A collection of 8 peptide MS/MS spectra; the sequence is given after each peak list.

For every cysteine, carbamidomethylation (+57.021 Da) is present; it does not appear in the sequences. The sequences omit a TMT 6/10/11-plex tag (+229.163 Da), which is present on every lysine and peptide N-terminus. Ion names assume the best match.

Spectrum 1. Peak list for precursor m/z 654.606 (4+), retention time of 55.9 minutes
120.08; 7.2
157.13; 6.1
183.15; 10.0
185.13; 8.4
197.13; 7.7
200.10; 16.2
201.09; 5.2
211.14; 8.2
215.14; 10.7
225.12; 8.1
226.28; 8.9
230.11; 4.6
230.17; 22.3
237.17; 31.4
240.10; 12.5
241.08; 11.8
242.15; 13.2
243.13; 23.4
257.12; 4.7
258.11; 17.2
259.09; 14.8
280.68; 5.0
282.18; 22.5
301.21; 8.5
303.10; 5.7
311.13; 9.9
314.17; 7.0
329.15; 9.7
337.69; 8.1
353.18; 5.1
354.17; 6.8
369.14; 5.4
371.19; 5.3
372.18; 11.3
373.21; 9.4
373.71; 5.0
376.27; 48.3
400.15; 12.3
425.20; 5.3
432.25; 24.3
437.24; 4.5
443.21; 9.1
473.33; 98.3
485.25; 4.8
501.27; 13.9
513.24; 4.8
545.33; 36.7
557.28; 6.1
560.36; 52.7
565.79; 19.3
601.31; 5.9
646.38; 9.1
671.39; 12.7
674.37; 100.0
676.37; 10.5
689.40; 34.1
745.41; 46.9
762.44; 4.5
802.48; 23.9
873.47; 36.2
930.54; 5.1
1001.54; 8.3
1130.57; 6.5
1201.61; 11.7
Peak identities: 376.27: y1 +K, 473.33: y2 +P, 237.17: y2++, 560.36: y3 +S, 280.68: y3++, 689.40: y4 +E, 802.48: y5 +L, 930.54: y6 +Q, 301.21: b1 +A, 432.25: b2 +M, 545.33: b3 +L, 674.37: b4 +E, 745.41: b5 +A, 873.47: b6 +Q, 1130.57: b8 +QE, 1201.61: b9 +A, 671.39: y4-H2O, 646.38: a4, 157.13: AL-CO internal, 185.13: AL internal, 200.10: AQ internal, 201.09: EA internal, 215.14: LE-CO internal, 225.12: LE-H2O internal, 230.11: QE-CO internal, 240.10: QE-H2O internal, 241.08: EE-H2O internal, 242.15: LQ internal, 243.13: LE internal, 257.12: QQ internal, 258.11: QE internal, 259.09: EE internal, 311.13: EAQ-H2O internal, 314.17: LEA internal, 329.15: EAQ internal, 353.18: ELQ-H2O internal, 354.17: LEE-H2O internal, 371.19: ELQ internal, 372.18: LEE internal, 443.21: EALE internal, 230.17: cleaved tag
Proposed peptides:
- AMLEAQQEALEELQLESPK (prob. 99%)
Modifications: only the fixed ones; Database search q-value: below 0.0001; Protein: Large ribosomal subunit protein mL40 (MRPL40, Q9NQ50); Protein positions: 138-156; Precursor neutral mass: 2614.395 Da; Residues whose order the peaks leave open: Q7-E8, L10-L13

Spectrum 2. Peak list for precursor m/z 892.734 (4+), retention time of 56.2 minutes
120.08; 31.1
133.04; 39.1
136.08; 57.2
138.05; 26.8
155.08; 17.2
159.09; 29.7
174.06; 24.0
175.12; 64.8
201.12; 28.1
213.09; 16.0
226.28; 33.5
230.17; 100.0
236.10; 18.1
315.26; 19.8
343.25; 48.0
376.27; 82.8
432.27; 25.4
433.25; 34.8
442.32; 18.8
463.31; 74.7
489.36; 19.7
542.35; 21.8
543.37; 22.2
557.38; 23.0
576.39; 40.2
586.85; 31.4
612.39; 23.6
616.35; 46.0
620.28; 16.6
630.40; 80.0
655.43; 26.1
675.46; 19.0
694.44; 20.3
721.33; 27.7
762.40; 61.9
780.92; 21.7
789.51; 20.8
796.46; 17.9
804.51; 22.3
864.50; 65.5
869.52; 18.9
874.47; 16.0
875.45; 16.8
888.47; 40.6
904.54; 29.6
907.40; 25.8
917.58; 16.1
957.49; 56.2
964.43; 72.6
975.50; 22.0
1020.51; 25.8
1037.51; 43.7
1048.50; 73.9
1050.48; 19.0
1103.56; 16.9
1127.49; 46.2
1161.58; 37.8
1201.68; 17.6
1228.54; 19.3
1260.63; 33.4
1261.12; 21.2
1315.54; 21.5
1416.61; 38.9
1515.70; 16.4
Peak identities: 376.27: y1 +K, 463.31: y2 +S, 576.39: y3 +L, 675.46: y4 +V, 804.51: y5 +E, 917.58: y6 +I, 1201.68: y18++, 343.25: b1 +I, 762.40: b9++, 1103.56: b15++, 1260.63: b19-H2O++, 1261.12: b19-NH3++, 315.26: a1, 888.47: precursor-NH3++++, 542.35: SKP internal, 120.08: imm(F), 133.04: imm(C(cam)), 230.17: cleaved tag
Proposed peptides:
- ICDFENASKPQSIQESTGSIIEVLSK (prob. 90%)
Modifications: only the fixed ones; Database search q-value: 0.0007; Protein: Peroxisomal multifunctional enzyme type 2 (HSD17B4, P51659); Protein positions: 276-301; Precursor neutral mass: 3566.907 Da; Residues whose order the peaks leave open: C2-S8, P10-E15, S16-I20

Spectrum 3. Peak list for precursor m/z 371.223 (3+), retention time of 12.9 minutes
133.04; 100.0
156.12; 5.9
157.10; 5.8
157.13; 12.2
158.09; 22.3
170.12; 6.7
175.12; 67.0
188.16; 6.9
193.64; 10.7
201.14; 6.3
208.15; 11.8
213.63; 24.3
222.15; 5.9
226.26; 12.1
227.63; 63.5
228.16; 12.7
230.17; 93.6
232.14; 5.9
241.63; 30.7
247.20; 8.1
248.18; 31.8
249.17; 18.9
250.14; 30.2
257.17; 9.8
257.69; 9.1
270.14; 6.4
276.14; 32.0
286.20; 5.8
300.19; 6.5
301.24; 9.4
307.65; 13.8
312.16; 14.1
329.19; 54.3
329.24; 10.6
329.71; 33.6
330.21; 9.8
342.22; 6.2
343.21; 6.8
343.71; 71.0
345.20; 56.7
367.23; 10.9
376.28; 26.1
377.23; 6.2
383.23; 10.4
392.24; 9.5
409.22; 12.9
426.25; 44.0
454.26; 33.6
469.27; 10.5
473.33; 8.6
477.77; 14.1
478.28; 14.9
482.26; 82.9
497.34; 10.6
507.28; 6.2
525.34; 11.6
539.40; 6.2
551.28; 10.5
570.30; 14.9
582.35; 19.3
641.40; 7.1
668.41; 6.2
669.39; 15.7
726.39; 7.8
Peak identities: 175.12: y1 +R, 232.14: y2 +G, 329.19: y3 +P, 426.25: y4 +P, 213.63: y4++, 570.30: y6 +GS, 726.39: y8 +GV, 193.64: b1++ +R, 222.15: b2++ +G, 300.19: b4++ +VG, 343.71: b5++ +S, 392.24: b6++ +P, 469.27: b8++ +PG, 158.09: y1-NH3, 312.16: y3-NH3, 409.22: y4-NH3, 525.34: b3-NH3, 582.35: b4-NH3, 668.41: b5-H2O, 669.39: b5-NH3, 383.23: b6-H2O++, 230.17: cleaved tag
Proposed peptides:
- RGVGSPPGR (prob. 99%)
Modifications: only the fixed ones; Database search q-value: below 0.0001; Protein: Histone-lysine N-methyltransferase NSD2 (NSD2, O96028); Protein positions: 433-441; Precursor neutral mass: 1110.647 Da; Residues whose order the peaks leave open: none

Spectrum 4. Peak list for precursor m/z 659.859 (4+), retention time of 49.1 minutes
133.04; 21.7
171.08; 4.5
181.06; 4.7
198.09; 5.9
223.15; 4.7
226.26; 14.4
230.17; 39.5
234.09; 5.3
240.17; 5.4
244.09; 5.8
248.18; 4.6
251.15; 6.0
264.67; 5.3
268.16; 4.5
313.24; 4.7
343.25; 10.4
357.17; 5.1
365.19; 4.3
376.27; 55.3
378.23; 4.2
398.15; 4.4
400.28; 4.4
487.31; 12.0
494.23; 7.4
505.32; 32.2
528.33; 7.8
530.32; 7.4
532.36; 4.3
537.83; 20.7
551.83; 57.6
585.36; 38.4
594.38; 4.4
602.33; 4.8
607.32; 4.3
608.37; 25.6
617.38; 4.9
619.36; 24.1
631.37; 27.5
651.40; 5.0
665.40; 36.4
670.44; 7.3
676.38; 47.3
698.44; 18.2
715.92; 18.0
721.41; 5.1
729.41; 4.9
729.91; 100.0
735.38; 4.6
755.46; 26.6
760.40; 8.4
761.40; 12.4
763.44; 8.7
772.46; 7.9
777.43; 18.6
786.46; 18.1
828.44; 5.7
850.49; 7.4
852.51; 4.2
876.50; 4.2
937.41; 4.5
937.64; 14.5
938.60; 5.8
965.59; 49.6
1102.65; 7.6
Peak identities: 376.27: y1 +K, 505.32: y2 +E, 619.36: y3 +N, 676.38: y4 +G, 777.43: y5 +T, 343.25: b1 +L, 400.28: b2 +G, 528.33: b3 +Q, 585.36: b4 +G, 698.44: b5 +I, 755.46: b6 +G, 852.51: b7 +P, 965.59: b8 +I, 1102.65: b9 +H, 551.83: b9++, 608.37: b10++ +L, 665.40: b11++ +N, 729.91: b12++ +E, 786.46: b13++ +I, 850.49: b14++ +Q, 487.31: y2-H2O, 602.33: y3-NH3, 760.40: y5-NH3, 721.41: b12-NH3++, 670.44: a5, 223.15: IH-CO internal, 244.09: NE internal, 251.15: IH internal, 268.16: IGP internal, 357.17: LNE internal, 365.19: HLN internal, 494.23: HLNE internal, 133.04: imm(C(cam)), 230.17: cleaved tag
Proposed peptides:
- LGQGIGPIHLNEIQCTGNEK (prob. 99%)
Modifications: only the fixed ones; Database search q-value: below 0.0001; Protein: Lysyl oxidase homolog 2 (LOXL2, Q9Y4K0); Protein positions: 381-400; Precursor neutral mass: 2635.407 Da; Residues whose order the peaks leave open: none

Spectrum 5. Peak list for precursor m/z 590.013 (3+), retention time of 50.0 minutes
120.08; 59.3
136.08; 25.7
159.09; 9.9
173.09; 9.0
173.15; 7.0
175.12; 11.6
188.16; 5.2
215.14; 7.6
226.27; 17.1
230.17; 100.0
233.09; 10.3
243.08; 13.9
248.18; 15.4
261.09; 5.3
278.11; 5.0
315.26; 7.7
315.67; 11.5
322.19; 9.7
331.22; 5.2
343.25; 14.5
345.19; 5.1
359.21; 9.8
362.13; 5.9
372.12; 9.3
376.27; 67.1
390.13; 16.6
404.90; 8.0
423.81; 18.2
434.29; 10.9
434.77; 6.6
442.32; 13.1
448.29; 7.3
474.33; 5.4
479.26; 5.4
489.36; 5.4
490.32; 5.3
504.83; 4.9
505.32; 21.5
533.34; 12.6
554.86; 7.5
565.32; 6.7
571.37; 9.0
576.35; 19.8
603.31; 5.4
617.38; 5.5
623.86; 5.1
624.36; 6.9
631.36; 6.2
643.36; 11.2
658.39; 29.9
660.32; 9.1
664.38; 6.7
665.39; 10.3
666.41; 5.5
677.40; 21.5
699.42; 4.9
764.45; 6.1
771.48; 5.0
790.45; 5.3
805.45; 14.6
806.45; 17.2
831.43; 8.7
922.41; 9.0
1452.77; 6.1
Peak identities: 376.27: y1 +K, 423.81: y3++ +LK, 554.86: y5++ +FD, 359.21: b1 +E, 660.32: b3 +WD, 922.41: b5 +FD, 331.22: a1, 120.08: imm(F), 159.09: imm(W), 230.17: cleaved tag
Proposed peptides:
- EWDFDLKK (prob. 85%)
Modifications: only the fixed ones; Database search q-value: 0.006; Protein: Translation machinery-associated protein 16 (TMA16, Q96EY4); Protein positions: 145-152; Precursor neutral mass: 1767.017 Da; Residues whose order the peaks leave open: W2-D3, F4-D5, L6-K7

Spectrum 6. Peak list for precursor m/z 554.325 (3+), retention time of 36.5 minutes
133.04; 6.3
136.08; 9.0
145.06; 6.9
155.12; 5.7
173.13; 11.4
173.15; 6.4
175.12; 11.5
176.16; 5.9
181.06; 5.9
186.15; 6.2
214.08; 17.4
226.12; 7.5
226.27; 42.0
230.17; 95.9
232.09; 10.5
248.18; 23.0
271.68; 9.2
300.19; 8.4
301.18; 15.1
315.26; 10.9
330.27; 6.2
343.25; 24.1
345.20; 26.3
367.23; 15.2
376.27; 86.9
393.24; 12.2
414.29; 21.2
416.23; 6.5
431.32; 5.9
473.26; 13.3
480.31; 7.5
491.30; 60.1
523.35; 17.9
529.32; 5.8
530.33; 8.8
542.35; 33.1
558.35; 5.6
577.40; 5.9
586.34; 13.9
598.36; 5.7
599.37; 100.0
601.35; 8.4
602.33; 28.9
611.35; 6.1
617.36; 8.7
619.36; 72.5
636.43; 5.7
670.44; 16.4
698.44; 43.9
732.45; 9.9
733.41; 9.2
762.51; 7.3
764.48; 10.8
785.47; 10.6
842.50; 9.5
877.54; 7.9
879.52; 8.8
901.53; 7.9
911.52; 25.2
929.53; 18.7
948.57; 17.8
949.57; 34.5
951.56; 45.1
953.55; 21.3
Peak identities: 376.27: y1 +K, 491.30: y2 +D, 619.36: y3 +Q, 732.45: y4 +I, 343.25: b1 +I, 414.29: b2 +A, 542.35: b3 +Q, 599.37: b4 +G, 698.44: b5 +V, 785.47: b6 +S, 842.50: b7 +G, 929.53: b8 +S, 601.35: y3-H2O, 602.33: y3-NH3, 301.18: y3-H2O++, 473.26: y7-H2O++, 911.52: b8-H2O, 315.26: a1, 670.44: a5, 901.53: a8, 145.06: SG internal, 214.08: SGS-H2O internal, 232.09: SGS internal, 230.17: cleaved tag
Proposed peptides:
- IAQGVSGSIQDK (prob. 99%)
Modifications: only the fixed ones; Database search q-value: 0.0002; Protein: Inosine-5'-monophosphate dehydrogenase 1 (IMPDH1, P20839); Protein positions: 439-450; Precursor neutral mass: 1659.953 Da; Residues whose order the peaks leave open: none

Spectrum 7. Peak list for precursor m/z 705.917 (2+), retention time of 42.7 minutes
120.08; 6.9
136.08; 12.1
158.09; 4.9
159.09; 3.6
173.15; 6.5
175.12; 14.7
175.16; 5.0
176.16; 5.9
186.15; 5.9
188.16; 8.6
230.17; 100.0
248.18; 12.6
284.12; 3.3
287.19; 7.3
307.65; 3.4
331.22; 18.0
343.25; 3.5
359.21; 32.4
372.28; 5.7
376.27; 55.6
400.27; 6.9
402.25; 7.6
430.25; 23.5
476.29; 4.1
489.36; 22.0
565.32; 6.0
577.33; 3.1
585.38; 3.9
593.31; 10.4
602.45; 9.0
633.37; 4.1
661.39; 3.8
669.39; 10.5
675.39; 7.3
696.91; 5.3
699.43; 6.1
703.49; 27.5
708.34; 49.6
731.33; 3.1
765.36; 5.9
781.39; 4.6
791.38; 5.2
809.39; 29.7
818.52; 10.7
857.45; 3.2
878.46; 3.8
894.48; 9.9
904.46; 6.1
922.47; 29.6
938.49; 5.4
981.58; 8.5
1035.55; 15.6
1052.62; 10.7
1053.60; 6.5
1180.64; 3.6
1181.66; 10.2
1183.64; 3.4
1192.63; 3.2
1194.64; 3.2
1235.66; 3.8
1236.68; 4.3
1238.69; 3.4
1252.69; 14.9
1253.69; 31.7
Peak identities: 376.27: y1 +K, 489.36: y2 +I, 602.45: y3 +L, 703.49: y4 +T, 818.52: y5 +D, 981.58: y6 +Y, 1052.62: y7 +A, 359.21: b1 +E, 430.25: b2 +A, 593.31: b3 +Y, 708.34: b4 +D, 809.39: b5 +T, 922.47: b6 +L, 1035.55: b7 +I, 791.38: b5-H2O, 904.46: b6-H2O, 331.22: a1, 402.25: a2, 565.32: a3, 781.39: a5, 894.48: a6, 696.91: precursor-H2O++, 136.08: imm(Y), 230.17: cleaved tag
Proposed peptides:
- EAYDTLIK (prob. 99%)
Modifications: only the fixed ones; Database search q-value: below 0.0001; Protein: Tumor necrosis factor receptor superfamily member 6 (FAS, P25445); Protein positions: 289-296; Precursor neutral mass: 1409.819 Da; Residues whose order the peaks leave open: none

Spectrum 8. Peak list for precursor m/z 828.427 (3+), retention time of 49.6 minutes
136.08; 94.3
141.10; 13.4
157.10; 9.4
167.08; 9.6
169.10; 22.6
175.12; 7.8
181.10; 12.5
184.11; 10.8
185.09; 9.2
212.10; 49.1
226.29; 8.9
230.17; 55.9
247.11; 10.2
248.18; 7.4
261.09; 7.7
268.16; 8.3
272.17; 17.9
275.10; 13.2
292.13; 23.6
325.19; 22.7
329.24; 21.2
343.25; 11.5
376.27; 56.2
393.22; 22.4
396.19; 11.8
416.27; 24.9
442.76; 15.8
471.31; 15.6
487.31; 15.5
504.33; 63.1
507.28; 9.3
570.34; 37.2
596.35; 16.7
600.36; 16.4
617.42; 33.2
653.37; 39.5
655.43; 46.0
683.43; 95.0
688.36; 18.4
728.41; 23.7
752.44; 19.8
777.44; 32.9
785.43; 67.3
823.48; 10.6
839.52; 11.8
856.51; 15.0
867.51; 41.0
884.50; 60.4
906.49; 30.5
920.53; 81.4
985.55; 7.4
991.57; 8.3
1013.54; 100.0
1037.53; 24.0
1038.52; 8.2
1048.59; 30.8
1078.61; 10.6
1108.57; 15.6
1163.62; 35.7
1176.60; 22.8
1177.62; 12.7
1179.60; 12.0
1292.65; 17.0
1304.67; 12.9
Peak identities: 376.27: y1 +K, 504.33: y2 +Q, 617.42: y3 +L, 777.44: y4 +C, 906.49: y5 +E, 1037.53: y6 +M, 1108.57: y7 +A, 1179.60: y8 +A, 343.25: b1 +I, 471.31: b2 +Q, 600.36: b3 +E, 728.41: b4 +Q, 785.43: b5 +G, 884.50: b6 +V, 1013.54: b7 +E, 1176.60: b8 +Y, 1304.67: b9 +Q, 487.31: y2-NH3, 856.51: a6, 985.55: a7, 157.10: GV internal, 261.09: ME internal, 292.13: YQ internal, 136.08: imm(Y), 230.17: cleaved tag
Proposed peptides:
- IQEQGVEYQAAMECLQK (prob. 99%)
Modifications: only the fixed ones; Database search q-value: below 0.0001; Protein: A-kinase anchor protein 9 (AKAP9, Q99996); Protein positions: 3068-3084; Precursor neutral mass: 2482.259 Da; Residues whose order the peaks leave open: none

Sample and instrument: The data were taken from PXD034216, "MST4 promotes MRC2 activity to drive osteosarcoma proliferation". Sample species: Homo sapiens. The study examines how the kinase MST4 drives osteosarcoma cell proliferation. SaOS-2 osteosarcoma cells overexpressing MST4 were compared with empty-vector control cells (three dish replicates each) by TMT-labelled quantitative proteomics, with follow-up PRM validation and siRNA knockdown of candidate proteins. Cell pellets lysed in SDT buffer, FASP trypsin digestion, TMT 6-plex labelling, high-pH reverse-phase fractionation, nanoLC C18 separation, Orbitrap data-dependent top10 HCD acquisition in positive mode. Experimental condition: strain: SaOS-2; material: osteosarcoma cells; tmt mix: MST4 overexpression and empty vector control, three replicates each. Protein digestion was performed with trypsin. Note that the data were acquired on Orbitrap Fusion with HCD fragmentation.